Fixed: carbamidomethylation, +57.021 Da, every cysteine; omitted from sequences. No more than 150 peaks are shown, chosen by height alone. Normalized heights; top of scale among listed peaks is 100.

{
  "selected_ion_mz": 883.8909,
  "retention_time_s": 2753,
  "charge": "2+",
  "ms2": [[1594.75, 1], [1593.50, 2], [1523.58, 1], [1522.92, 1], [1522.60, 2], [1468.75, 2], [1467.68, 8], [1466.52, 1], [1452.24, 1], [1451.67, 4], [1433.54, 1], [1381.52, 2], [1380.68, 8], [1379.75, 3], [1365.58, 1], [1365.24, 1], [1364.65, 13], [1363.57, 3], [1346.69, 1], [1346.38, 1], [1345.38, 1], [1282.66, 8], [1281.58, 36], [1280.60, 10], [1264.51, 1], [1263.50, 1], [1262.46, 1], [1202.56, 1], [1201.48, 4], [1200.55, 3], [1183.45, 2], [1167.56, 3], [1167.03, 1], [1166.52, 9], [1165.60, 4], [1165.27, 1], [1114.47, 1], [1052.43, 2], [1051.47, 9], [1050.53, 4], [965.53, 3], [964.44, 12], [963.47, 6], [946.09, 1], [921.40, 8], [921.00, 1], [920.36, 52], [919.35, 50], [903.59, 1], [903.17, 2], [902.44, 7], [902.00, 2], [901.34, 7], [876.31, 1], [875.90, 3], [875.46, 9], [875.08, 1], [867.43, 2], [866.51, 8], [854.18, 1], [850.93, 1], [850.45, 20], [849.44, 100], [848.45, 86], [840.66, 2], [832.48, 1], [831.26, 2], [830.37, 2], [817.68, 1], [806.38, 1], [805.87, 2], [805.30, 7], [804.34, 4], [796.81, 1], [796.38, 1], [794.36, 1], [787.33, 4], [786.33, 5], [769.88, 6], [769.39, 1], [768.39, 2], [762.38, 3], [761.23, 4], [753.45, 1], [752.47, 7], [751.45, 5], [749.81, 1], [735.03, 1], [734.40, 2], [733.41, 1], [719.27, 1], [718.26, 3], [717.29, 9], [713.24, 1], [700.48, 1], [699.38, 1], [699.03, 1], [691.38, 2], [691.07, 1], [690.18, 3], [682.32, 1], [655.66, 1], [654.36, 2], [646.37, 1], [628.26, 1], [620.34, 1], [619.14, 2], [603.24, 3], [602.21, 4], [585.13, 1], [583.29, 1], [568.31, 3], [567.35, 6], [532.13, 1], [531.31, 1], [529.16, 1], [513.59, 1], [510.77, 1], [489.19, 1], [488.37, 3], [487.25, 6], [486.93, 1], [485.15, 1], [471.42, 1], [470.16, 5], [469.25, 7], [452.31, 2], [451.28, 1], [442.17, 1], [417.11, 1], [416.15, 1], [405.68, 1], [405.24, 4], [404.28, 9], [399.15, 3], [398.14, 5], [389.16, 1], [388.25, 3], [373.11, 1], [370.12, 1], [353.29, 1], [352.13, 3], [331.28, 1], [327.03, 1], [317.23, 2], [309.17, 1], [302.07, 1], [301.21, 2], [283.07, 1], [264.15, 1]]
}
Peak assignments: 317.23 y3 | 404.28 y4 | 567.35 y5 | 654.36 y6 | 751.45 y7 | 848.45 y8 | 963.47 y9 | 1050.53 y10 | 1165.60 y11 | 1280.60 y12 | 1379.75 y13 | 301.21 b4 | 388.25 b5 | 487.25 b6 | 602.21 b7 | 717.29 b8 | 804.34 b9 | 919.35 b10 | 1200.55 b13 | 1363.57 b14 | 469.25 b6-18 | 786.33 b9-18 | 901.34 b10-18 | 718.26 b8 M+1
Matches:
* SAAASVDDSDPPSYSAAR, secure, 99%
Monoisotopic mass: 1765.7755 Da | Error: -4.7 ppm | Intensity explained: 33% | Bonds covered: 12 of 17 | Protein match: AP-2 complex subunit alpha (AB1Y20_018415, A0AB34JRK4) | Protein positions: 624-641 | Organism: Prymnesium parvum | Measured neutral mass: 1765.767 Da

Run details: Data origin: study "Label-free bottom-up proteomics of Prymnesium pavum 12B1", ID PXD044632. The sample derives from Prymnesium parvum. Conditions of this sample: strain: 12B1; material: lyophilized cell pellet; extract: tryptic peptides (urea/SDS lysate). Digested with trypsin. Acquisition details: instrument Orbitrap Fusion, fragmentation CID. Fragment tolerance: 0.5 m/z.